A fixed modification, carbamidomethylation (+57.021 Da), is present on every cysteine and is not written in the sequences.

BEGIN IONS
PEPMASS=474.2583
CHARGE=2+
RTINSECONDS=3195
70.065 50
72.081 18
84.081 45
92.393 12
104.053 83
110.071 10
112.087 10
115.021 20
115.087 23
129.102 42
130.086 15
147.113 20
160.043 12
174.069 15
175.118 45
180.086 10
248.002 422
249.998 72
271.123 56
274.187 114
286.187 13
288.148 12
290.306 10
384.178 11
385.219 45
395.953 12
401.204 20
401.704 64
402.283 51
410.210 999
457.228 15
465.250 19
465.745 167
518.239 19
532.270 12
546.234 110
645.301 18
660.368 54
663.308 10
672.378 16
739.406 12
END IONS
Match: MREEVRK, high, 85%
Molecular formula: C38H70N14O12S | Mass error: +0.2 ppm | Matched intensity: 29% | Bonds covered: 4 of 6 | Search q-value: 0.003 | Order not fixed by the main ion series: M1-R2
Marked peaks: imm V at 72.08, imm K-17 at 84.08, imm M at 104.05, imm R-17 at 112.09, y1-18 at 129.10, y1-17 at 130.09, y1 at 147.11, b2-17 at 271.12, y2-17 at 286.19, b2 at 288.15, internal-EVR at 385.22, b6(2+) at 401.20, y3 at 402.28, parent-18(2+) at 465.25, parent-17(2+) at 465.75, a4 at 518.24, b4 at 546.23, b5 at 645.30, y5 at 660.37

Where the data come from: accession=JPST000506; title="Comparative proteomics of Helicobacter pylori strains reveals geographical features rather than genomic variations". Recorded for this sample: organism: Helicobacter pylori. Digestion was done with trypsin.